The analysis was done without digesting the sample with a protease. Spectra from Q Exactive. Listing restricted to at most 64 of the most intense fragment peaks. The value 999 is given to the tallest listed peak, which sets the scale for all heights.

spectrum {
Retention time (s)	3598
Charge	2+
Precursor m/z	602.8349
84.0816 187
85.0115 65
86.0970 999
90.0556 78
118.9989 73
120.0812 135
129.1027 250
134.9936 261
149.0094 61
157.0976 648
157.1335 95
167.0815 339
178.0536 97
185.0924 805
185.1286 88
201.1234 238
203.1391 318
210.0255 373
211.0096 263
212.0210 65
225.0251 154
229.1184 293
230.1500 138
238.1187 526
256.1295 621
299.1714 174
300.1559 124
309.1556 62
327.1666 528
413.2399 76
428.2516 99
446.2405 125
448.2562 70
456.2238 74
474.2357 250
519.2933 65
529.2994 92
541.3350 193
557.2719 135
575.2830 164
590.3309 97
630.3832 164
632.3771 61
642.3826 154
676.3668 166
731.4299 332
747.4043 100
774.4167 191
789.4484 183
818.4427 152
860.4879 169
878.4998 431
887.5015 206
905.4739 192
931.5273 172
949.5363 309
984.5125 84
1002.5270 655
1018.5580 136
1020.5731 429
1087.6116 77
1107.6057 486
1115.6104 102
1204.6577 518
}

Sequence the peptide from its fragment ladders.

The neutral mass is 1203.655 Da for the 2+ precursor at m/z 602.8349.

y series, reading in from the C-terminus, initial value water plus a proton (19.018):
y1 90.0556: +71.0378 = A
y2 203.1391: +113.0835 = L/I
y? 630.3832: +427.2441 = an unresolved gap
y? 731.4299: +101.0467 = T
y? 878.4998: +147.0699 = F
y? 949.5363: +71.0365 = A
y? 1020.5731: +71.0368 = A
y? 1107.6057: +87.0326 = S
Remaining mass between the last y ion and MH+: 97.06 = P

The b ions, taken from the N-terminus, build up from a proton (1.007):
b2 185.0924: +184.0851 = a gap (could be P + S, in either order)
b3 256.1295: +71.0371 = A
b4 327.1666: +71.0371 = A
b5 474.2357: +147.0691 = F
b6 575.2830: +101.0473 = T
b8 774.4167: +199.1337 = a gap (could be A + K, in either order)
b9 887.5015: +113.0848 = L/I
b10 1002.5270: +115.0255 = D
b11 1115.6104: +113.0834 = L/I
Between the last b ion and the whole peptide (MH+ - H2O): 71.04 = A

The steps fix PSAAFT[199.1337 Da]LDLA, where a mass stands for residues that they leave open. L is written for L/I.

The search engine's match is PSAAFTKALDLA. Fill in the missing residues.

KA weighs 199.132, for the gap of 199.1337.
The peptide's calculated mass is 1203.650 Da.

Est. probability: 0.99
Explained peaks: 90.0556 y1 +A; 203.1391 y2 +L; 630.3832 y6; 731.4299 y7 +T; 878.4998 y8 +F; 949.5363 y9 +A; 1020.5731 y10 +A; 1107.6057 y11 +S; 185.0924 b2 +PS; 256.1295 b3 +A; 327.1666 b4 +A; 474.2357 b5 +F; 575.2830 b6 +T; 774.4167 b8 +KA; 887.5015 b9 +L; 1002.5270 b10 +D; 1115.6104 b11 +L; 185.1286 y2-H2O; 300.1559 y3-H2O; 413.2399 y4-H2O; 860.4879 y8-H2O; 931.5273 y9-H2O; 167.0815 b2-H2O; 238.1187 b3-H2O; 309.1556 b4-H2O; 456.2238 b5-H2O; 557.2719 b6-H2O; 984.5125 b10-H2O; 157.0976 a2; 299.1714 a4; 446.2405 a5; 1087.6116 a11; 1204.6577 p; 201.1234 int. LD-CO; 229.1184 int. LD; 230.1500 int. TK; 428.2516 int. KALD; 448.2562 int. AFTK; 84.0816 immonium K-NH3; 86.0970 immonium L/I; 120.0812 immonium F